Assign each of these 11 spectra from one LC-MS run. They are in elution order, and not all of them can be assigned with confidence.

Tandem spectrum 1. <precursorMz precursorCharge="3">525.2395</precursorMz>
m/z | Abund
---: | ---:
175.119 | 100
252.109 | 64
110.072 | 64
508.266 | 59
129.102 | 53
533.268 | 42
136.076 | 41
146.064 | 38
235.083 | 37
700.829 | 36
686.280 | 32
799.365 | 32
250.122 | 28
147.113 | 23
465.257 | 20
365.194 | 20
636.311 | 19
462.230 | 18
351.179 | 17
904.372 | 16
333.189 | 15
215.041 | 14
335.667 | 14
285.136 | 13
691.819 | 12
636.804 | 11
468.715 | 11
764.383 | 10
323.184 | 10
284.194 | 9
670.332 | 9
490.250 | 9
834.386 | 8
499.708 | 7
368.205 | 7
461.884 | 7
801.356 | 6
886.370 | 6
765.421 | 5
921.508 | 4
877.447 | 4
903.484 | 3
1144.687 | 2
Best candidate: (ac)-MEQDRTTHAEGTR - 99%
Assigned peaks:
m/z 175.119: y1
m/z 333.189: y3
m/z 462.230: y4
m/z 533.268: y5
m/z 670.332: y6
m/z 335.667: y6++
m/z 636.311: y11++
m/z 700.829: y12++
m/z 691.819: y12-H2O++
m/z 886.370: b7-H2O
m/z 146.064: a1
m/z 110.072: imm(H)
Likely co-fragmented peptide: NHLGSYECK [z=2] - y1 147.113, y2 250.122, b2 252.109, b3 365.194, y6 686.280, y7 799.365, b7 801.356

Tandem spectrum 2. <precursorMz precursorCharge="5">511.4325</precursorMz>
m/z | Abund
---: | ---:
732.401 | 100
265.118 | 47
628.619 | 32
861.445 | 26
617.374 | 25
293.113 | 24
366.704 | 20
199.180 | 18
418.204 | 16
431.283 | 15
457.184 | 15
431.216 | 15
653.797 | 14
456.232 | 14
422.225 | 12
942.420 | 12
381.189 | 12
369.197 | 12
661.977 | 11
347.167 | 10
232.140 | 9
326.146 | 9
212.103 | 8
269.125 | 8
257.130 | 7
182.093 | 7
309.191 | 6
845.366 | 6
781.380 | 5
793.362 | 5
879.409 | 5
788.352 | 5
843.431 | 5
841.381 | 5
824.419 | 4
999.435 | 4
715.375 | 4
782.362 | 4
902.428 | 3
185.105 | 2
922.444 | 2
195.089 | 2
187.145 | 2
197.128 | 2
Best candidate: GGPGGGGMVGGGGHRPHEGPGGSMGSGHR - 90%
Assigned peaks:
m/z 369.197: y3
m/z 185.105: y3++
m/z 456.232: y4
m/z 257.130: y5++
m/z 788.352: y8
m/z 845.366: y9
m/z 942.420: y10
m/z 999.435: y11
m/z 628.619: y20+++
m/z 212.103: b3
m/z 269.125: b4
m/z 326.146: b5
m/z 457.184: int(PGGGGM)

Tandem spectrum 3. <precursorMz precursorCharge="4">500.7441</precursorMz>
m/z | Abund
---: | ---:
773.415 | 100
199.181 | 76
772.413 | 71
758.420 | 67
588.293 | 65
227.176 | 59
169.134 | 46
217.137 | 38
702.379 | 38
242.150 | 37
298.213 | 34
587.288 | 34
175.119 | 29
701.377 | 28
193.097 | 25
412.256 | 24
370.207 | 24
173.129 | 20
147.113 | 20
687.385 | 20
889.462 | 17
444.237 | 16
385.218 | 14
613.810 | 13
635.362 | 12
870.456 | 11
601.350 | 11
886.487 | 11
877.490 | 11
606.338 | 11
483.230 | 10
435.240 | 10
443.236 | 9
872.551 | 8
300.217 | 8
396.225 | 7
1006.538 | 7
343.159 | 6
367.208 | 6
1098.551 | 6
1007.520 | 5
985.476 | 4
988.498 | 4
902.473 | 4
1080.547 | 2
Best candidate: IQQVDCSGYELEHLHTK - 90%
Assigned peaks:
m/z 147.113: y1
m/z 385.218: y3
m/z 635.362: y5
m/z 877.490: y7
m/z 1006.538: y8
m/z 613.810: y10++
m/z 242.150: b2
m/z 370.207: b3
m/z 367.208: y3-H2O

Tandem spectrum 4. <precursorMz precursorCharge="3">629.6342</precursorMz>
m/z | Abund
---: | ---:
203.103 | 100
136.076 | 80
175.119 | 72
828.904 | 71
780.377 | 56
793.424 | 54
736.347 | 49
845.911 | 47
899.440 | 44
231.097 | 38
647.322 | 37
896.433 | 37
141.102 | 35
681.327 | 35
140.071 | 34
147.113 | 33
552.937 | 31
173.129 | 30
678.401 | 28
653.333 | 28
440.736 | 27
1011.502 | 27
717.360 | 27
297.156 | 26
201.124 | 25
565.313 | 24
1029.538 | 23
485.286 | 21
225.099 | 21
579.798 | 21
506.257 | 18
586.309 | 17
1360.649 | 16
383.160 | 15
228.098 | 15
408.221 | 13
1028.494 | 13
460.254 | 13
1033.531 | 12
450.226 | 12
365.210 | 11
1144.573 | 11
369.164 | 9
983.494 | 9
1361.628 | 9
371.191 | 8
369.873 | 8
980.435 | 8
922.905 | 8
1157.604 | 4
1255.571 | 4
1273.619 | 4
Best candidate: TEPAQSEDHVDIYNLR - 99%
Assigned peaks:
m/z 175.119: y1
m/z 565.313: y4
m/z 678.401: y5
m/z 793.424: y6
m/z 1029.538: y8
m/z 1144.573: y9
m/z 1273.619: y10
m/z 1360.649: y11
m/z 780.377: y13++
m/z 828.904: y14++
m/z 552.937: y14+++
m/z 231.097: b2
m/z 736.347: y12-NH3++
m/z 203.103: a2
m/z 297.156: int(PAQ)
m/z 136.076: imm(Y)

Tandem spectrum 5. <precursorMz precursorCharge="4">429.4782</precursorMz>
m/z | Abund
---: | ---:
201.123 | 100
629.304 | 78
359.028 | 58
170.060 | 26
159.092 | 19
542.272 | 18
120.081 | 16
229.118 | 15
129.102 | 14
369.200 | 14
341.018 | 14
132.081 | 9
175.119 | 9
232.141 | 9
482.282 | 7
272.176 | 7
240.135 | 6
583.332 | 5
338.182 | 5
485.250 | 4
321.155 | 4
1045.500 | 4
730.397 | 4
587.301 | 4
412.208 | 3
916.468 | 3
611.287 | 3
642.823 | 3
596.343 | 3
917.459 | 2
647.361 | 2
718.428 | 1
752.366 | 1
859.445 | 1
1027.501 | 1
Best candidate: WLIEKEGEFTLHGR - 99%
Assigned peaks:
m/z 175.119: y1
m/z 232.141: y2
m/z 369.200: y3
m/z 482.282: y4
m/z 583.332: y5
m/z 730.397: y6
m/z 859.445: y7
m/z 916.468: y8
m/z 1045.500: y9
m/z 587.301: y10++
m/z 1027.501: y9-H2O
m/z 642.823: y11-H2O++
m/z 272.176: a2
m/z 120.081: imm(F)
m/z 159.092: imm(W)

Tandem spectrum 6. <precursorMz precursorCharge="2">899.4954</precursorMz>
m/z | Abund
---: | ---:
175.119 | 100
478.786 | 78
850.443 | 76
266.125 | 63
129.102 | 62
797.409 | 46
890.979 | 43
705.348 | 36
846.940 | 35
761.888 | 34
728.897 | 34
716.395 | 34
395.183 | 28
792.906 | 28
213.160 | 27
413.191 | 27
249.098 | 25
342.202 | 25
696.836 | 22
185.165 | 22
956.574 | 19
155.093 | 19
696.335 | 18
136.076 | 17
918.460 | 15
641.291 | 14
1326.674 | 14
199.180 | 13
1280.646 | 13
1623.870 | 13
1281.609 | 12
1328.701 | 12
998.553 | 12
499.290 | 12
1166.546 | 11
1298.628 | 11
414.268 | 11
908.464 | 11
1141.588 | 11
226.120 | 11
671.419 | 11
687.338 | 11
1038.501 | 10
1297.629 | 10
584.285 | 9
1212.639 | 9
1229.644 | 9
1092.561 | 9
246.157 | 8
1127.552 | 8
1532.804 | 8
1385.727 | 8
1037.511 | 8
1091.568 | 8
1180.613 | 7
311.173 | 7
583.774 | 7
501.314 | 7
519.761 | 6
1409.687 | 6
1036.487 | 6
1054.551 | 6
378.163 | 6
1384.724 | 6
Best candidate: VLELNASDERGIQVVR - 90%
Assigned peaks:
m/z 175.119: y1
m/z 501.314: y4
m/z 671.419: y6
m/z 478.786: y8++
m/z 728.897: y13++
m/z 213.160: b2
m/z 342.202: b3
m/z 1623.870: b15
m/z 1141.588: y10-NH3
m/z 1212.639: y11-NH3
m/z 1326.674: y12-NH3
m/z 584.285: b11-NH3++
m/z 1280.646: b12-NH3
m/z 185.165: a2
m/z 890.979: prec-NH3++

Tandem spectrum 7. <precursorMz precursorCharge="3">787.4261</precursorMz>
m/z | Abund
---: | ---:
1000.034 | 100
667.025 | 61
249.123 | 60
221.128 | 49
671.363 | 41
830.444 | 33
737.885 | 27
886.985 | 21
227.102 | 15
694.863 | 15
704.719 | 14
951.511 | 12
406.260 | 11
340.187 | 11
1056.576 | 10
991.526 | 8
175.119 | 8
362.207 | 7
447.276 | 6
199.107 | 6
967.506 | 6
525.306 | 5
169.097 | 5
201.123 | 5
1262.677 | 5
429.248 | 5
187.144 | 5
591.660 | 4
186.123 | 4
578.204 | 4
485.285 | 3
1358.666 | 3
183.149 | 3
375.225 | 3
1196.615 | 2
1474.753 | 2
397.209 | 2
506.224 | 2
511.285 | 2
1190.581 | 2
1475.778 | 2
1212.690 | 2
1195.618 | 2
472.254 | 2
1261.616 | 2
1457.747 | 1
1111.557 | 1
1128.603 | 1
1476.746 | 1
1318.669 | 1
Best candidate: TFLPELGKPDIEFTESKRPR - 90%
Assigned peaks:
m/z 175.119: y1
m/z 1262.677: y10
m/z 1474.753: y12
m/z 737.885: y12++
m/z 830.444: y14++
m/z 886.985: y15++
m/z 951.511: y16++
m/z 1000.034: y17++
m/z 667.025: y17+++
m/z 1056.576: y18++
m/z 704.719: y18+++
m/z 249.123: b2
m/z 362.207: b3
m/z 1457.747: y12-NH3
m/z 991.526: y17-NH3++
m/z 221.128: a2
m/z 186.123: int(GK)
m/z 199.107: int(PE-CO)
m/z 227.102: int(PE)
m/z 340.187: int(LPE)
m/z 397.209: int(PELG)
m/z 525.306: int(PELGK)

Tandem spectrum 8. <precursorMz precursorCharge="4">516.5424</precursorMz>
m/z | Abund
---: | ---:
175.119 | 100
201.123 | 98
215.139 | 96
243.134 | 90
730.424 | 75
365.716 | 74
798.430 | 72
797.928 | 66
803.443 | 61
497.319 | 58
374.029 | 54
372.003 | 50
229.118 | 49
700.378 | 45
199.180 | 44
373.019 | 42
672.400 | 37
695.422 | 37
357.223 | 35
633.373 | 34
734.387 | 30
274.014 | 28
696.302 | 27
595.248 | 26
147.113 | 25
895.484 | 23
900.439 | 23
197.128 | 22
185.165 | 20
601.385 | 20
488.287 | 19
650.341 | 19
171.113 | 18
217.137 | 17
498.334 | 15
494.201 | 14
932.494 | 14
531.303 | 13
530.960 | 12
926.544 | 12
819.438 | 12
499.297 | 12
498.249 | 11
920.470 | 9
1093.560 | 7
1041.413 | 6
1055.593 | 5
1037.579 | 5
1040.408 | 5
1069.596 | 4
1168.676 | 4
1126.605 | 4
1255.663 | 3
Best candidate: IELLPSRPYVPCPTPPRK - 90%
Assigned peaks:
m/z 147.113: y1
m/z 497.319: y4
m/z 695.422: y6
m/z 798.430: y7
m/z 895.484: y8
m/z 797.928: y14++
m/z 243.134: b2
m/z 1069.596: b9
m/z 1168.676: b10
m/z 633.373: b11++
m/z 215.139: a2
m/z 700.378: int(PSRPYV)

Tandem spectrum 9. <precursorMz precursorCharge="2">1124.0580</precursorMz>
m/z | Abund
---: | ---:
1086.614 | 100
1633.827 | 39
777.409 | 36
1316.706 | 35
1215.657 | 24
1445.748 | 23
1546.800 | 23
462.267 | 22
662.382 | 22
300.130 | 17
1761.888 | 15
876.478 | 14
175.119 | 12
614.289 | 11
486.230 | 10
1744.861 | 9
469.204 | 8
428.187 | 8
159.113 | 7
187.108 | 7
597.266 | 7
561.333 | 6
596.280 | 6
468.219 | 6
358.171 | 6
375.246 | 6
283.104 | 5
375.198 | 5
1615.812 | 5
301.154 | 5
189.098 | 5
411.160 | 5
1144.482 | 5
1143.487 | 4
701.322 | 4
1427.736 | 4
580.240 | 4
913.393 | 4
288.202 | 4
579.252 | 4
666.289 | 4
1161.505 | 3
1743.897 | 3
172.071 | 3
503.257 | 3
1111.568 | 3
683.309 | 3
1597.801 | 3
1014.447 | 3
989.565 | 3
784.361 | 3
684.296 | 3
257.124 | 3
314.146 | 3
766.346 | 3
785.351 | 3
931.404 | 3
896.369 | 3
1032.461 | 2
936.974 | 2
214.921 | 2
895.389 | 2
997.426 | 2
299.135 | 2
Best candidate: SVNGQQSTETEPLVDTVSSIR - 99%
Assigned peaks:
m/z 175.119: y1
m/z 288.202: y2
m/z 462.267: y4
m/z 561.333: y5
m/z 662.382: y6
m/z 777.409: y7
m/z 876.478: y8
m/z 989.565: y9
m/z 1086.614: y10
m/z 1215.657: y11
m/z 1316.706: y12
m/z 1445.748: y13
m/z 1546.800: y14
m/z 1633.827: y15
m/z 1761.888: y16
m/z 187.108: b2
m/z 301.154: b3
m/z 358.171: b4
m/z 486.230: b5
m/z 614.289: b6
m/z 701.322: b7
m/z 931.404: b9
m/z 1032.461: b10
m/z 1161.505: b11
m/z 1427.736: y13-H2O
m/z 1615.812: y15-H2O
m/z 1744.861: y16-NH3
m/z 468.219: b5-H2O
m/z 469.204: b5-NH3
m/z 596.280: b6-H2O
m/z 597.266: b6-NH3
m/z 683.309: b7-H2O
m/z 684.296: b7-NH3
m/z 784.361: b8-H2O
m/z 913.393: b9-H2O
m/z 1014.447: b10-H2O
m/z 1143.487: b11-H2O
m/z 1144.482: b11-NH3
m/z 159.113: a2
m/z 172.071: int(NG)
m/z 257.124: int(QQ)
m/z 300.130: int(NGQ)
m/z 314.146: int(GQQ)
m/z 428.187: int(NGQQ)

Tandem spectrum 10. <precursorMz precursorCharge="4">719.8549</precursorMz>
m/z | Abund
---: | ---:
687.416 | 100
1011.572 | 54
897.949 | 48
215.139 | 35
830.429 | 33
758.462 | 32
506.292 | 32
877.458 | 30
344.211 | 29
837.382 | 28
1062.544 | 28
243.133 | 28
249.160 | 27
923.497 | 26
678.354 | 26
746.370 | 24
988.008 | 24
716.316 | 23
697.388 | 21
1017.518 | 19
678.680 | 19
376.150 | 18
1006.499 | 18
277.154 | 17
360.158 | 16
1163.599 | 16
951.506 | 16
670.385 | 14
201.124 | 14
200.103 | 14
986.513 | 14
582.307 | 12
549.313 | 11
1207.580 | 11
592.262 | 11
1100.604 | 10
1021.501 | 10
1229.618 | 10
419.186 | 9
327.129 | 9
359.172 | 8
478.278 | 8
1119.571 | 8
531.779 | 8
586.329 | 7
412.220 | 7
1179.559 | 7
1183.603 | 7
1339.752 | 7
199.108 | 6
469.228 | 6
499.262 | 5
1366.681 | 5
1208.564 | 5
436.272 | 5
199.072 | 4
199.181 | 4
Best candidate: VSASFTSTAMVPETTHEAAVIDEDVLR - 60%
Assigned peaks:
m/z 746.370: y6
m/z 1100.604: y10
m/z 1229.618: y11
m/z 1366.681: y12
m/z 897.949: y16++
m/z 1179.559: b12

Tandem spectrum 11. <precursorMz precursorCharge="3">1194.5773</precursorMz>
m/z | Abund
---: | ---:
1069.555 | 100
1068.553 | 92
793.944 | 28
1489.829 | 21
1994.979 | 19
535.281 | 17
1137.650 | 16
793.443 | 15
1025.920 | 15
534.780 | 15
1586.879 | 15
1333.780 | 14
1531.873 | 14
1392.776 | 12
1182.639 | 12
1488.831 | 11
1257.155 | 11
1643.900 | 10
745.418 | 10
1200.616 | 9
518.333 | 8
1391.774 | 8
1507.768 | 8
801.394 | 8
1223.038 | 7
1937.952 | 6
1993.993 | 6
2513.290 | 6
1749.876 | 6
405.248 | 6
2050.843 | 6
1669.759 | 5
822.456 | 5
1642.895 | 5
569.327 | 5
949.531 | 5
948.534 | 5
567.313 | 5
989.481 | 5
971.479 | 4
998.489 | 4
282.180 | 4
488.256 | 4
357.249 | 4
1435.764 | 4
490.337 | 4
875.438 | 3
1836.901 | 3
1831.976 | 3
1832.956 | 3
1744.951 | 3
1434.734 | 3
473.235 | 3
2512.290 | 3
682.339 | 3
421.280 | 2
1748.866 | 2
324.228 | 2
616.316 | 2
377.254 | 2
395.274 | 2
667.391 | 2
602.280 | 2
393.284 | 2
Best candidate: SQKEEDEQEDLTKDMEDPTPVPNIEEVVLPK - 90%
Assigned peaks:
m/z 357.249: y3
m/z 1137.650: y10
m/z 569.327: y10++
m/z 1333.780: y12
m/z 667.391: y12++
m/z 1531.873: y14
m/z 1182.639: y21++
m/z 473.235: b4
m/z 602.280: b5
m/z 2050.843: b17
m/z 1025.920: b17++
m/z 1223.038: b21++
m/z 1669.759: b29++
Likely co-fragmented peptide: APLLGDGPRAPFNQEGQSTGPPPLIPGLGQQGAQGR [z=3] - b3 282.180, y5 488.256, b6 567.313, y6 616.316, y8 801.394, y11 1068.553, y14 1391.774, y15 1488.831, y17 1642.895, b17 1748.866

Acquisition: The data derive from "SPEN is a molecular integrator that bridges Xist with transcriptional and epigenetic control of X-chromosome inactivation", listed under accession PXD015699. Source species: Mus musculus. The study asks how the Xist-binding protein SPEN mediates gene silencing during X-chromosome loss of activity in mouse embryos and embryonic stem cells. Proteomics after GFP-trap pull-down from nuclear extracts was used to identify protein partners of SPEN's SPOC domain. Recorded for this sample: material: nuclear extract; extract: GFP-trap immunoprecipitate. Digestion of the proteins employed trypsin. Tandem mass spectra were obtained on Q Exactive HF-X by means of HCD fragmentation.